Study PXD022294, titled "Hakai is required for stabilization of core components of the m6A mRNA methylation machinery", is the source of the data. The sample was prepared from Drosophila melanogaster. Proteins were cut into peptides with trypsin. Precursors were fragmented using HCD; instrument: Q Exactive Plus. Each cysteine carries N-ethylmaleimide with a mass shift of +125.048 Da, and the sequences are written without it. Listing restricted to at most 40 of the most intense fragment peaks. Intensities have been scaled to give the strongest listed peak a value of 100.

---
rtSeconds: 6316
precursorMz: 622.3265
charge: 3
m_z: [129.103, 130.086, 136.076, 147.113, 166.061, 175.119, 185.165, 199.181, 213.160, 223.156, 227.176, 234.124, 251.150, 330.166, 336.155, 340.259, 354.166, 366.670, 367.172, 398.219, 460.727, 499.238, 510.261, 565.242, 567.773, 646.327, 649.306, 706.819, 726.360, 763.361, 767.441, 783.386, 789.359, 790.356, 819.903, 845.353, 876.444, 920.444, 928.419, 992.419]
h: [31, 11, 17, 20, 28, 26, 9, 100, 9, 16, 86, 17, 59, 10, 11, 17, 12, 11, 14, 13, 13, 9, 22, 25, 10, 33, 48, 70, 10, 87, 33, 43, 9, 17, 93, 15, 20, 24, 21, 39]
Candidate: ILIIDYDVHHGQGTQR [confident, 99%]
Modified residues: none | Theoretical neutral mass: 1863.9591 Da | Cleavages seen: 11 of 15 | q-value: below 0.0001
Annotated peaks: 136.076 imm(Y); 175.119 y1; 199.181 a2; 227.176 b2; 340.259 b3; 460.727 y8++; 510.261 y9++; 567.773 y10++; 646.327 y6; 649.306 y11++; 706.819 y12++; 763.361 y13++; 783.386 y7; 819.903 y14++; 876.444 y15++; 920.444 y8